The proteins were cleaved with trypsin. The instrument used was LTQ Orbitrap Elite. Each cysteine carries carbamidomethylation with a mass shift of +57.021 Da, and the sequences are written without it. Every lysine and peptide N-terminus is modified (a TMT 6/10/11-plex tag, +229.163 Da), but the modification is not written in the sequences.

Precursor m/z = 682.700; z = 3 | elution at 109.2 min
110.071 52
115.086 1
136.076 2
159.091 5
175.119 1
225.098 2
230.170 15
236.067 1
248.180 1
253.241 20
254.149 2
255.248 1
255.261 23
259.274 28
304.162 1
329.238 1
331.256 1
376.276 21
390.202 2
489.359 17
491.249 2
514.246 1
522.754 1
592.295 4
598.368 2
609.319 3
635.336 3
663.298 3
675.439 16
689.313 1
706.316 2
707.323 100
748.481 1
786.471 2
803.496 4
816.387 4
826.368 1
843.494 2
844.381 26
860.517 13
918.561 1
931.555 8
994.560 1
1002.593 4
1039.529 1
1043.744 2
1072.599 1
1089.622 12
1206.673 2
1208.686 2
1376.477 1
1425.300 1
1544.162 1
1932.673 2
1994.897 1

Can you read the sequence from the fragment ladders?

A precursor at m/z 682.700 with charge 3+ means a neutral mass of 2045.078 Da.

From the C-terminus, the y series, with water plus one proton (19.018) as its origin:
y1 376.276: +357.258 = K(+229.16)
y2 489.359: +113.083 = L/I
y3 675.439: +186.080 = W
y4 803.496: +128.057 = Q
y5 860.517: +57.021 = G
y6 931.555: +71.038 = A
y7 1002.593: +71.038 = A
y8 1089.622: +87.029 = S
The gap from the last y ion to the whole peptide (MH+) is 956.46, which corresponds to residues not identified by this step

b ions: N-terminus first, starting mass one proton (1.007):
b1 390.202: +389.195 = C(+57.02) with the terminal +229.16
b2 491.249: +101.047 = T
b3 592.295: +101.046 = T
b4 707.323: +115.028 = D
b5 844.381: +137.058 = H

The complement of y 1089.622 lies 113.09 from b 844.381: L/I

The peptide matched here is CTTDHISAAGQWLK; its mass is calculated as 2045.077 Da. The masses do not tell L from I, so that choice is not read from the ladders.

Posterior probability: 99%
Peak labels: 110.071 is H immonium; 159.091 is W immonium; 230.170 is intact tag; 376.276 is y1; 390.202 is b1; 489.359 is y2; 491.249 is b2; 522.754 is b7++; 592.295 is b3; 675.439 is y3; 689.313 is b4-H2O; 707.323 is b4; 786.471 is y4-NH3; 803.496 is y4; 816.387 is a5; 826.368 is b5-H2O; 843.494 is y5-NH3; 844.381 is b5; 860.517 is y5; 931.555 is y6; 1002.593 is y7; 1072.599 is y8-NH3; 1089.622 is y8